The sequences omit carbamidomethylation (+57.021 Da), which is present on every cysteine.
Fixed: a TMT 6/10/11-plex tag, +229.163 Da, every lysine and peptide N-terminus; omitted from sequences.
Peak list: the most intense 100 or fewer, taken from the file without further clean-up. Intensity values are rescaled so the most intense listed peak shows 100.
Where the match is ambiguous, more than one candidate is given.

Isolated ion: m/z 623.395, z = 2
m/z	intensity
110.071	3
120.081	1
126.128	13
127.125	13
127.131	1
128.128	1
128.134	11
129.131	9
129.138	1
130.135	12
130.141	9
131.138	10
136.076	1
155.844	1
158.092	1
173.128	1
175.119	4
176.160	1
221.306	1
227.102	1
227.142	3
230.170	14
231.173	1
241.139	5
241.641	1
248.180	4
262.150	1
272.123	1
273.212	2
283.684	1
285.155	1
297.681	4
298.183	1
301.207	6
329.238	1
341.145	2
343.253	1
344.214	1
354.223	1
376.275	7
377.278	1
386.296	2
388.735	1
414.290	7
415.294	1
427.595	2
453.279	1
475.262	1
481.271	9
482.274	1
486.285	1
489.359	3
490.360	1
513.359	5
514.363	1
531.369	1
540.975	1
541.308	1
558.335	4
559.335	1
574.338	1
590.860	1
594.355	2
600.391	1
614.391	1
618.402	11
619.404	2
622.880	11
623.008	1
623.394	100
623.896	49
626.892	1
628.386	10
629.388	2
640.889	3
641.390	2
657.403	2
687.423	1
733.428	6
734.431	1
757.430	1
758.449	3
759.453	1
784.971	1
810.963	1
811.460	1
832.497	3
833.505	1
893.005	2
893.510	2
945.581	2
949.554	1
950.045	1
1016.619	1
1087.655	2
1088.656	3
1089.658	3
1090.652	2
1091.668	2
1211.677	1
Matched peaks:
126.128: reporter ion
127.125: reporter ion
127.131: reporter ion
128.128: reporter ion
128.134: reporter ion
129.131: reporter ion
129.138: reporter ion
130.135: reporter ion
130.141: reporter ion
131.138: reporter ion
230.170: cleaved tag
231.173: cleaved tag 13C
273.212: a1
301.207: b1
376.275: y1
377.278: y1 13C
386.296: a2
414.290: b2
415.294: b2 13C
489.359: y2
490.360: y2 13C
513.359: b3
514.363: b3 13C
600.391: y3-H2O
614.391: precursor-H2O^2
618.402: y3
619.404: y3 13C
623.394: precursor^2
623.896: precursor^2 13C
628.386: b4
629.388: b4 13C
733.428: y4
734.431: y4 13C
757.430: b5
832.497: y5
833.505: y5 13C
945.581: y6
Candidates, best first:
1) ALVDELK | 0.99
PTMs: only the fixed ones
Backbone bonds with an ion: 6 of 6
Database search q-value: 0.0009
Precursor neutral mass: 1244.775 Da
Specificity: one end was not made by the enzyme
Residues whose order the peaks leave open: none

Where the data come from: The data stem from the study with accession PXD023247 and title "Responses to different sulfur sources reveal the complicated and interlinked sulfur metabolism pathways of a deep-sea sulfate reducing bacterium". Species: Oceanidesulfovibrio marinus. The protein sample was treated with trypsin for digestion. Fragmentation: HCD; instrument: Q Exactive Plus.